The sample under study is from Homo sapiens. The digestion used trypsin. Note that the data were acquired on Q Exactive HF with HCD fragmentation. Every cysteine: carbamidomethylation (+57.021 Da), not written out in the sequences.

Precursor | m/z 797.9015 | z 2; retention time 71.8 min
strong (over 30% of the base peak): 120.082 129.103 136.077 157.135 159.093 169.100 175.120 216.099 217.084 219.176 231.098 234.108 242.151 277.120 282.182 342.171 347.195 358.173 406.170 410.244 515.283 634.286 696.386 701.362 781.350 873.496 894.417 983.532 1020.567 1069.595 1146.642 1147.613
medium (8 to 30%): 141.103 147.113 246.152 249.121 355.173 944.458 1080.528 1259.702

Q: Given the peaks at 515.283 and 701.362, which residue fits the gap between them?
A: gap=186.079; residue=tryptophan (W); residue mass=186.079

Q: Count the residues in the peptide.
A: A total of 13 residues.

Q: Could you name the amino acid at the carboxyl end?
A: Serine, written S.

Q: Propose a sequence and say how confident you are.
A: EFVEEFIWPAIQS (98%)

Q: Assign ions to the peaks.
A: y2 = 234.108, y3 = 347.195, y5 = 515.283, y6 = 701.362, b2 = 277.120, b6 = 781.350, b7 = 894.417, y2-H2O = 216.099, y2-NH3 = 217.084, b3-H2O = 358.173, a2 = 249.121, PAI internal = 282.182, immonium F = 120.082, immonium W = 159.093

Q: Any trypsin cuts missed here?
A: It has none.